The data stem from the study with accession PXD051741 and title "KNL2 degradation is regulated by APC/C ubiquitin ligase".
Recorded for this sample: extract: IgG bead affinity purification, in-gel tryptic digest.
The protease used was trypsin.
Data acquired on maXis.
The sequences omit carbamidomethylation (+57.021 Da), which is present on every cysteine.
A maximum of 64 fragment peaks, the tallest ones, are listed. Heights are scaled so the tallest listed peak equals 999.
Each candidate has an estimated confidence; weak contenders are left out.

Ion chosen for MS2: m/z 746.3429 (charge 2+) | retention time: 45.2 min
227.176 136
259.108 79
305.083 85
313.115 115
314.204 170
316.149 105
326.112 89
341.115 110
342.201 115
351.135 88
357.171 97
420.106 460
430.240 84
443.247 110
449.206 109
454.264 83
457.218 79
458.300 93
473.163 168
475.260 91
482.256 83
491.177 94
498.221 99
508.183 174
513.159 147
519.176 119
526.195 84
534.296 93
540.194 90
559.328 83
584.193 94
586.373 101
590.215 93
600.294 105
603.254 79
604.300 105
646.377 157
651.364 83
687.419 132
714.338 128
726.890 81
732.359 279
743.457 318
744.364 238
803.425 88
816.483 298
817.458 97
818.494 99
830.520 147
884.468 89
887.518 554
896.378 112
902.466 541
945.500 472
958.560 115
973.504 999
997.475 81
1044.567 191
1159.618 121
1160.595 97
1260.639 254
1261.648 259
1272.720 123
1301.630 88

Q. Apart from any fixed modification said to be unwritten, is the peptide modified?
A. Yes. The peptide carries the following: acetylation on the N-terminus and oxidation on M1.

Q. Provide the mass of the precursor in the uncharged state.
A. Using (m/z − 1.00728) × 2, the mass is 1490.671 Da.

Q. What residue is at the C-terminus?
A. Arginine (R)

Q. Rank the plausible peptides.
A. [Acetyl]-M[Oxidation]DDVAGLQEAAGTR [99%]

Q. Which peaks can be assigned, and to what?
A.
y5 475.26
y6 604.30
y7 732.36
y9 902.47
y10 973.50
b2 305.08
b3 420.11
b4 519.18
b5 590.22
y9-H2O 884.47
a4 491.18
prec-CH4SO^2 714.34

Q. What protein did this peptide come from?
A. non-specific serine/threonine protein kinase (Q9MAI7), residues 1 to 14; number of other genes with the same peptide: 6.

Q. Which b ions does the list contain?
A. b2, b3, b4 and b5.

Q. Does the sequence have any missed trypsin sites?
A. No.